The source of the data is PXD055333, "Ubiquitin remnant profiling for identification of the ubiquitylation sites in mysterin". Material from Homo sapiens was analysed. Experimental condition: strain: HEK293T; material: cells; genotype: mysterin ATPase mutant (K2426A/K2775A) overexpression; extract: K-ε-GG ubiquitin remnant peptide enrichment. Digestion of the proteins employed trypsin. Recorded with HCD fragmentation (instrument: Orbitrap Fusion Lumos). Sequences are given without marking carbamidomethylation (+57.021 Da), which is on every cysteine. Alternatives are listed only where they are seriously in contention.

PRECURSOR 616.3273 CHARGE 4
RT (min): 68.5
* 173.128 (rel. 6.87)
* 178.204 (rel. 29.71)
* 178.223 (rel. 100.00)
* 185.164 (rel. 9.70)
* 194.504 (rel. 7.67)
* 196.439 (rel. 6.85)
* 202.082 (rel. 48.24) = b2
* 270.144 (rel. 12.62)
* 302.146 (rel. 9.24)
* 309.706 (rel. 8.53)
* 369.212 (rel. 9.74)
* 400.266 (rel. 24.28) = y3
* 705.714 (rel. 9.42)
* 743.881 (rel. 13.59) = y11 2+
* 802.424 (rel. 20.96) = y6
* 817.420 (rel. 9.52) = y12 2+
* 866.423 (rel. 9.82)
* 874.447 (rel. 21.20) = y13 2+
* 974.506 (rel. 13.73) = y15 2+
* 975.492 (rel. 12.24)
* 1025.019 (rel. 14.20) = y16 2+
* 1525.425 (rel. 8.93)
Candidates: {"SNIVTSINFSK(+114.04)NQLCEIPKR": "90%"}
Mods: a diglycine remnant of ubiquitin on K11
Error: +2.2 ppm
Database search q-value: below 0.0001
Protein match: Leucine-rich repeat-containing protein 40 (LRRC40, Q9H9A6)
Position in protein: 424-443
Taxon: Homo sapiens
Order taken from the database: S1-N2, I3-V4, S6-I7, S10-L14, C15-I17, P18-R20